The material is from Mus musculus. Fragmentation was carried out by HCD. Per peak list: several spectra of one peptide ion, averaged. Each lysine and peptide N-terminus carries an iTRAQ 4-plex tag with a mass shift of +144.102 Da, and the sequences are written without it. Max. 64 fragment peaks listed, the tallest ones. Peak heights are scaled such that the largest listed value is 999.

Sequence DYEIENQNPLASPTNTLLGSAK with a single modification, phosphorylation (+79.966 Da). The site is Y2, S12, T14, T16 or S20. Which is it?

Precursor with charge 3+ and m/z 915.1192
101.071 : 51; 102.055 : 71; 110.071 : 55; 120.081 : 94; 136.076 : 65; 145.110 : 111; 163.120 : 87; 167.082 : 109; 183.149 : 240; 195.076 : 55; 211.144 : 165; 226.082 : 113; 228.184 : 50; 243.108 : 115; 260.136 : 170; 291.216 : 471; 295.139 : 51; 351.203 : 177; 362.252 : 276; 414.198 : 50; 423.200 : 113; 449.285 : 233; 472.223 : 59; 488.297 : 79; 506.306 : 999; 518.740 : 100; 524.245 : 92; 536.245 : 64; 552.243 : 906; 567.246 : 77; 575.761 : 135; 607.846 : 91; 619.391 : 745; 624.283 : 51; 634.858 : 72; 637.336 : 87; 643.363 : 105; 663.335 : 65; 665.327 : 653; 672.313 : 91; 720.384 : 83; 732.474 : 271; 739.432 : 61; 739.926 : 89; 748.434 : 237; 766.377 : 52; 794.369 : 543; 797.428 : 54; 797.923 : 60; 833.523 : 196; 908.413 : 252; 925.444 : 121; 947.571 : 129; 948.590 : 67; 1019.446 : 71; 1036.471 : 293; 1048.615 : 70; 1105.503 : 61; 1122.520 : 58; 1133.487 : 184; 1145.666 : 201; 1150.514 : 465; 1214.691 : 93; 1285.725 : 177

Answer: S12 (DYEIENQNPLAS[Phospho]PTNTLLGSAK). The modification must be on S12, not on T14, to fit y9 at 1048.615 and y10 at 1145.666. When tested against y7 at 833.523, y8 at 947.571 and y10 at 1145.666, the placement at S12 holds and the placement at T16 does not. Take y4 at 506.306, y5 at 619.391 and y6 at 732.474: this evidence fits S12 and not S20.

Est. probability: 99%
Annotation: Q immonium 101.071 | E immonium 102.055 | Y immonium 136.076 | cleaved tag 145.110 | int PL-CO 183.149 | int PL 211.144 | int NQ 243.108 | b1 260.136 | y1 291.216 | y2 362.252 | int PTNT 414.198 | b2 423.200 | y3 449.285 | y4-H2O 488.297 | y4 506.306 | a3 524.245 | b3 552.243 | y11-H3PO4++ 607.846 | y5 619.391 | a4 637.336 | y12-H3PO4++ 643.363 | b4 665.327 | y6 732.474 | y14-H3PO4++ 748.434 | a5 766.377 | b5 794.369 | y14++ 797.428 | y14++ isotope 797.923 | y7 833.523 | b6 908.413 | y8 947.571 | y8 isotope 948.590 | b7-NH3 1019.446 | b7 1036.471 | y9 1048.615 | a8 1122.520 | b8-NH3 1133.487 | y10 1145.666 | b8 1150.514 | y11-H3PO4 1214.691 | y12-H3PO4 1285.725